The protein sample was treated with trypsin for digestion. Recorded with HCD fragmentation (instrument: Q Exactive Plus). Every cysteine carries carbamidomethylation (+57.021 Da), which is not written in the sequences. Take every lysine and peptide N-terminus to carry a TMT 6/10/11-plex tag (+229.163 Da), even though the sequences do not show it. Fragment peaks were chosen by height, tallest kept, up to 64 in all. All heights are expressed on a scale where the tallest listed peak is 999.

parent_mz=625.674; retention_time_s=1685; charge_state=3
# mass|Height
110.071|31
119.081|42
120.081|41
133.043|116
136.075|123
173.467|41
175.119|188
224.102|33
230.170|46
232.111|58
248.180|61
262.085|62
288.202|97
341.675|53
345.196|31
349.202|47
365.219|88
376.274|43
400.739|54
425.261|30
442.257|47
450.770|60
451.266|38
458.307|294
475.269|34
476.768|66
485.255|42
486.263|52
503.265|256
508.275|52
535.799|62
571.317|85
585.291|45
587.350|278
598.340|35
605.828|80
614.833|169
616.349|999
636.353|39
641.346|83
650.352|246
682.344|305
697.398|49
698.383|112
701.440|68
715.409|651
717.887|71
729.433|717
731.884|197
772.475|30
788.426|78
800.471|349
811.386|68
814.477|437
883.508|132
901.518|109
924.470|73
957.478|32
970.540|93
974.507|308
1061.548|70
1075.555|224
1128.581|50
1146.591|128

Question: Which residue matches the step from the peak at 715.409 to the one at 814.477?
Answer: Gap of 99.068 observed, consistent with residue mass 99.068 for valine (V).

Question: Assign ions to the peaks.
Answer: 175.119 -> y1+ +R | 288.202 -> y2+ +I | 458.307 -> y4+ +GL | 587.350 -> y5+ +E | 715.409 -> y6+ +Q | 814.477 -> y7+ +V | 974.507 -> y8+ +C | 1075.555 -> y9+ +T | 1146.591 -> y10+ +A | 345.196 -> b1+ +D | 503.265 -> b3+ +GT | 616.349 -> b4+ +L | 729.433 -> b5+ +L | 800.471 -> b6+ +A | 901.518 -> b7+ +T | 1061.548 -> b8+ +C | 697.398 -> y6-H2O+ | 698.383 -> y6-NH3+ | 349.202 -> y6-H2O++ | 957.478 -> y8-NH3+ | 1128.581 -> y10-H2O+ | 485.255 -> b3-H2O+ | 598.340 -> b4-H2O+ | 883.508 -> b7-H2O+ | 475.269 -> a3+ | 701.440 -> a5+ | 772.475 -> a6+ | 262.085 -> internal TC | 133.043 -> immonium C(cam) | 230.170 -> tag ion

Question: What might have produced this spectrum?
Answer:
* DGTLLATCVQEGLIR	confident, 99%

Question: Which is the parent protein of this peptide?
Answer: Acyl-CoA thioesterase-like protein (CTHT_0014910, G0S1V0, Chaetomium thermophilum), residues 325 to 339.

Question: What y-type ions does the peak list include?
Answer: y1, y2, y4, y5, y6, y7, y8, y9 and y10.

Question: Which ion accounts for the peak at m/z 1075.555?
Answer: m/z 1075.555 is identified as y9+, representing the last 9 residues (TCVQEGLIR), charge 1+.

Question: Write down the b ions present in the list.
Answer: b1, b3, b4, b5, b6, b7 and b8.